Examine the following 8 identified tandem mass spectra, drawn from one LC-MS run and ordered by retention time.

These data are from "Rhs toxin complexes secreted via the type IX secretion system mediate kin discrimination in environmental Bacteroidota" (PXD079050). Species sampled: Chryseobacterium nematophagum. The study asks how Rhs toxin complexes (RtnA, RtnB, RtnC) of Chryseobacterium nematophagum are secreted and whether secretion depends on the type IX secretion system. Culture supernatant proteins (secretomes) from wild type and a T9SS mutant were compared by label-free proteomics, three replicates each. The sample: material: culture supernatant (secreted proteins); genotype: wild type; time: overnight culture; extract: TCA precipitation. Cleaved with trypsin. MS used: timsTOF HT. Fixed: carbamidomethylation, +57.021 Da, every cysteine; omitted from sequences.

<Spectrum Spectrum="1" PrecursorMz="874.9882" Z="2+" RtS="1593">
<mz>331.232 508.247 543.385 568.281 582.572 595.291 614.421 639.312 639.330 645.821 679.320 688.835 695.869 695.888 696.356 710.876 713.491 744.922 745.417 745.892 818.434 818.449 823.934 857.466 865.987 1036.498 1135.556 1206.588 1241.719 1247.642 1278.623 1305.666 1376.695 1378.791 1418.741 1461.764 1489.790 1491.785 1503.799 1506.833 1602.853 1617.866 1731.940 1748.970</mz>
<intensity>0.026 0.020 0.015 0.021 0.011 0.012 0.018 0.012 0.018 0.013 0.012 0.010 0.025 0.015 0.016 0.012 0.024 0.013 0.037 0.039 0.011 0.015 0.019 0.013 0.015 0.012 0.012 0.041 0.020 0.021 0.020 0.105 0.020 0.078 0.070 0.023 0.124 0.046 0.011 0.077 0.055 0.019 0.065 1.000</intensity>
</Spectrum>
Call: IEQHGNNKDVAVIAIK 0.99
Calculated monoisotopic mass: 1747.9581 Da
Organism: Chryseobacterium nematophagum
Order taken from the database: G5-N6, N7-D9
Fragment matches: y3+ = 331.232 | y5+ = 543.385 | y6+ = 614.421 | y7+ = 713.491 | y12+ = 1241.719 | y13+ = 1378.791 | y14+ = 1506.833 | y15++ = 818.449 | b4+ = 508.247 | b6+ = 679.320 | b9+ = 1036.498 | b10+ = 1135.556 | b10++ = 568.281 | b11+ = 1206.588 | b12+ = 1305.666 | b13+ = 1418.741 | b14+ = 1489.790 | b15+ = 1602.853 | y14-H2O++ = 744.922 | y14-NH3++ = 745.417 | y15-H2O+ = 1617.866 | b11-NH3++ = 595.291 | prec-H2O++ = 865.987 | prec+ = 1748.970

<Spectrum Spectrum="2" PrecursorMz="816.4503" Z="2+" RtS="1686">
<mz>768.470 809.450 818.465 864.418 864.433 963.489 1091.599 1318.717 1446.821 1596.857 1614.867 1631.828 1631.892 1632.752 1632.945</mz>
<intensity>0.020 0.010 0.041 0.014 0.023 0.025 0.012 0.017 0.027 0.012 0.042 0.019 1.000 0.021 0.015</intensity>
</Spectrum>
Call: NAKNIKVTITDMAGR 0.90
Calculated monoisotopic mass: 1630.8825 Da
Order taken from the database: N1-A2, N4-I5, T8-R15
Fragment matches: y8+ = 864.418 | y9+ = 963.489 | y10+ = 1091.599 | y12+ = 1318.717 | y13+ = 1446.821 | b7+ = 768.470 | prec+ = 1631.892

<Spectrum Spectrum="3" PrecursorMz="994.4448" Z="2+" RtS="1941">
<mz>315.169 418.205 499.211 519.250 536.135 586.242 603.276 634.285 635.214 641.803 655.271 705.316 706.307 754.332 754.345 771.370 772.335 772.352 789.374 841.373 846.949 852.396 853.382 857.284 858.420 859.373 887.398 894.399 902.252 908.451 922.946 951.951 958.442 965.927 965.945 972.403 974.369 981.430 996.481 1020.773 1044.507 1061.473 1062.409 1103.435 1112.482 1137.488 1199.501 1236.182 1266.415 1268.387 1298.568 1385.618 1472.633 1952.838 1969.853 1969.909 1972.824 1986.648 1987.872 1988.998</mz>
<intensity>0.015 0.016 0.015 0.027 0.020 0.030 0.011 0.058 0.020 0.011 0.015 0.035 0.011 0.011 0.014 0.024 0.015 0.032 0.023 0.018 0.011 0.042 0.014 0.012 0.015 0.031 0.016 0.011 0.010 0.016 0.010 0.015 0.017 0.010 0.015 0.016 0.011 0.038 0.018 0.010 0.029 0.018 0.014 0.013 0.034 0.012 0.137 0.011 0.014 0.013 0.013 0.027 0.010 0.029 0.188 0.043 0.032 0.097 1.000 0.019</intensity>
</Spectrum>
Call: QSVSNSSVSMEFADTENR 0.99
Calculated monoisotopic mass: 1986.8589 Da
Organism: Chryseobacterium nematophagum
Order taken from the database: Q1-V3, S4-N5, E16-R18
Fragment matches: y3+ = 418.205 | y4+ = 519.250 | y5+ = 634.285 | y6+ = 705.316 | y7+ = 852.396 | y8+ = 981.430 | y9+ = 1112.482 | y10+ = 1199.501 | y11+ = 1298.568 | y12+ = 1385.618 | y13+ = 1472.633 | b3+ = 315.169 | b6+ = 603.276 | b8+ = 789.374 | b5-NH3+ = 499.211 | b6-NH3+ = 586.242 | b8-H2O+ = 771.370 | b8-NH3+ = 772.352 | b9-NH3+ = 859.373 | prec+ = 1987.872

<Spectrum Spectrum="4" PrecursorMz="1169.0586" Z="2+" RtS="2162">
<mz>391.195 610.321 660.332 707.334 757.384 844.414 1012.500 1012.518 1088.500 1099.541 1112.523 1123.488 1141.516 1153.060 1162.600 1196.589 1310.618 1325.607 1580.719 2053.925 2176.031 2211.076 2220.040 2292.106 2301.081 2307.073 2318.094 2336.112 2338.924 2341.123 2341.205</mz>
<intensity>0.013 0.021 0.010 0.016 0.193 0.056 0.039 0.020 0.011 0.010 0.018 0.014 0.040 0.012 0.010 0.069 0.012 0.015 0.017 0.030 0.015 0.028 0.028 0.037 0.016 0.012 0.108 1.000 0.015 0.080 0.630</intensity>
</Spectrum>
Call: GILYYNDSTNPSPASPPTASER 0.90
Calculated monoisotopic mass: 2336.0921 Da
Organism: Chryseobacterium nematophagum
Order taken from the database: G1-L3, N6-T9, P13-A14, P17-A19, S20-R22
Fragment matches: y3+ = 391.195 | y6+ = 660.332 | y7+ = 757.384 | y8+ = 844.414 | y10+ = 1012.500 | y11+ = 1099.541 | y12+ = 1196.589 | y13+ = 1310.618 | y19+ = 2053.925 | b5+ = 610.321 | b10+ = 1141.516 | b12+ = 1325.607 | b15+ = 1580.719 | b6-NH3+ = 707.334 | b10-H2O+ = 1123.488

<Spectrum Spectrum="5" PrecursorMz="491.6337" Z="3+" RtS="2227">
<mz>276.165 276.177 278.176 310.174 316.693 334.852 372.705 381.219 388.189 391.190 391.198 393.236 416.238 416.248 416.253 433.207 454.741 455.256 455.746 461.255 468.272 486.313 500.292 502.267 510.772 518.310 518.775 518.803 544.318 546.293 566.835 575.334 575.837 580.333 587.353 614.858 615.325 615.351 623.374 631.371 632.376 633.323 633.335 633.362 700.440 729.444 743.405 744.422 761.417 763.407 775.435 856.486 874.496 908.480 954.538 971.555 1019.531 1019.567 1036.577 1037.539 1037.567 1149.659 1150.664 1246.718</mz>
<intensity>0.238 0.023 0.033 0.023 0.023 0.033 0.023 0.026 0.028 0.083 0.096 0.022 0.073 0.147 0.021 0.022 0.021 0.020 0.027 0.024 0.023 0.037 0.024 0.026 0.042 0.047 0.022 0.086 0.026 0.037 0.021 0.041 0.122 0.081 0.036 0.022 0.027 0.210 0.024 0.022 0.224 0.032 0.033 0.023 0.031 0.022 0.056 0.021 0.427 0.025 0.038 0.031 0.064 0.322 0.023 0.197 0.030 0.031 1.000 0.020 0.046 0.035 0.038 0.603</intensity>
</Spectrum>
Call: LIPIKFELKDTR 0.99
Calculated monoisotopic mass: 1471.8762 Da
Order taken from the database: L8-K9, T11-R12
Fragment matches: y2+ = 276.165 | y3+ = 391.190 | y5+ = 632.376 | y5++ = 316.693 | y6+ = 761.417 | y6++ = 381.219 | y7+ = 908.480 | y7++ = 454.741 | y8+ = 1036.577 | y9+ = 1149.659 | y9++ = 575.334 | y10+ = 1246.718 | y4-NH3+ = 502.267 | y5-NH3+ = 615.351 | y6-H2O+ = 743.405 | y6-NH3++ = 372.705 | y8-NH3+ = 1019.567 | y10-H2O++ = 614.858 | y9+ M+1 = 1150.664

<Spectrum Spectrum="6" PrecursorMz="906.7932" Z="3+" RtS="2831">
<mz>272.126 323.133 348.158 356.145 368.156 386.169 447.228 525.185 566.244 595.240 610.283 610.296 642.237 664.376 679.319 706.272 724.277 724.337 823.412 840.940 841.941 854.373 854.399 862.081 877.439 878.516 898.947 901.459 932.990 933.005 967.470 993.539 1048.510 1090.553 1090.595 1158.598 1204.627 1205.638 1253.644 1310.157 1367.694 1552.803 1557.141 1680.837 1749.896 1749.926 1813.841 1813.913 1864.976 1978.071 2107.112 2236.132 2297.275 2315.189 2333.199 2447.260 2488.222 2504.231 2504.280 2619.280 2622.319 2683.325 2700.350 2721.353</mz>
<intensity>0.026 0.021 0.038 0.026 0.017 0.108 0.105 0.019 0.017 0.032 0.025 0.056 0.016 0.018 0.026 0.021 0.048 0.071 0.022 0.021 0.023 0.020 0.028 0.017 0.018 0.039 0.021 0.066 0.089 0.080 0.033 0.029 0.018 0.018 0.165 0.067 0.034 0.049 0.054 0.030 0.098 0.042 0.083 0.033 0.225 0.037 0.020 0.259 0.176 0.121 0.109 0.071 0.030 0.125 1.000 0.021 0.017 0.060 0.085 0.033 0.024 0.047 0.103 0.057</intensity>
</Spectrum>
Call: VDGNPEEILAQNSYNELSQLQTKK 0.90
Calculated monoisotopic mass: 2717.3508 Da
Organism: Chryseobacterium nematophagum
Order taken from the database: N12-K24
Fragment matches: y13+ = 1552.803 | y14+ = 1680.837 | y14++ = 840.940 | y16+ = 1864.976 | y16++ = 932.990 | y17+ = 1978.071 | y18+ = 2107.112 | y19+ = 2236.132 | y20+ = 2333.199 | y21+ = 2447.260 | y22+ = 2504.280 | y23+ = 2619.280 | y23++ = 1310.157 | b3+ = 272.126 | b4+ = 386.169 | b8+ = 854.399 | b9+ = 967.470 | y20-H2O+ = 2315.189 | y20-NH3++ = 1158.598 | b4-H2O+ = 368.156 | b6-NH3+ = 595.240 | b7-NH3+ = 724.277 | int(PEE) = 356.145
Likely co-fragmented peptide: TM[+15.9949]VVYNPDITNYIVR, charge 2, m/z 907.46; its peaks: b3+ = 348.158 | b4+ = 447.228 | b5+ = 610.296 | y5+ = 664.376 | b6+ = 724.337 | y7+ = 878.516 | y8+ = 993.539 | y9+ = 1090.595 | y11+ = 1367.694

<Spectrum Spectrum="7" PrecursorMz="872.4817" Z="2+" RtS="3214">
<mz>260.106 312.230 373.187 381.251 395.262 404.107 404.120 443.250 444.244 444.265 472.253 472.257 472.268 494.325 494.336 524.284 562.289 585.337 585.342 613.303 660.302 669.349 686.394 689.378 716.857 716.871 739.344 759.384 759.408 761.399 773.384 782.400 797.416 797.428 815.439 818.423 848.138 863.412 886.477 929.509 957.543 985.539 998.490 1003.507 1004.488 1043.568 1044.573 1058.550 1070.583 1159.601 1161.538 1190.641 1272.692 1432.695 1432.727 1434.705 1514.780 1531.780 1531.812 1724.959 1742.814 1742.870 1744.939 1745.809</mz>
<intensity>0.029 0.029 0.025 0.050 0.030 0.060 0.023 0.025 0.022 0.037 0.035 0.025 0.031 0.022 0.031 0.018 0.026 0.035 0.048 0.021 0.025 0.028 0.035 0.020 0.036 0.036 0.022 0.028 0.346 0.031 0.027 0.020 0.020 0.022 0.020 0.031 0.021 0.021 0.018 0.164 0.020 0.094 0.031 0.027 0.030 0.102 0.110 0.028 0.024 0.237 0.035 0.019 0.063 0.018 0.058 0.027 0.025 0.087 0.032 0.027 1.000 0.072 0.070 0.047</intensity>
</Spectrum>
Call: VIVCITEGIPVADMVK 0.90
Calculated monoisotopic mass: 1742.9311 Da
Organism: Chryseobacterium nematophagum
Order taken from the database: V1-I2, G8-I9, P10-K16
Fragment matches: y7+ = 759.408 | y9+ = 929.509 | y10+ = 1058.550 | y11+ = 1159.601 | y12+ = 1272.692 | y13+ = 1432.727 | y13++ = 716.857 | y14+ = 1531.780 | b3+ = 312.230 | b4+ = 472.257 | b5+ = 585.342 | b6+ = 686.394 | b7+ = 815.439 | b9+ = 985.539 | y14-NH3+ = 1514.780 | b7-H2O+ = 797.428 | a4+ = 444.265 | a9+ = 957.543 | int(IVC) = 373.187 | int(IPVA) = 381.251 | int(PVADMV) = 613.303

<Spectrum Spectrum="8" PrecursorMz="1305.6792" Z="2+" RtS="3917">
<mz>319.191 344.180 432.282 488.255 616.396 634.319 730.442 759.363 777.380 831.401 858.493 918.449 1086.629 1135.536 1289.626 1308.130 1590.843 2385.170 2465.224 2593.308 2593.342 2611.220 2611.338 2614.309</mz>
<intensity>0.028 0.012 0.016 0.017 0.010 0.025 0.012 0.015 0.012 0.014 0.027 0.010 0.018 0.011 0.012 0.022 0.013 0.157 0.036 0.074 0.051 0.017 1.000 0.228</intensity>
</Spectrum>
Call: LIGENSYAATDSGFVNLQNALIATK 0.90
Calculated monoisotopic mass: 2609.3337 Da
Organism: Chryseobacterium nematophagum
Order taken from the database: L1-Y7, A8-T10, S12-L17, A20-L21, I22-K25
Fragment matches: y4+ = 432.282 | y6+ = 616.396 | y7+ = 730.442 | y8+ = 858.493 | y15+ = 1590.843 | b7+ = 777.380 | b11+ = 1135.536 | b7-H2O+ = 759.363 | b8-NH3+ = 831.401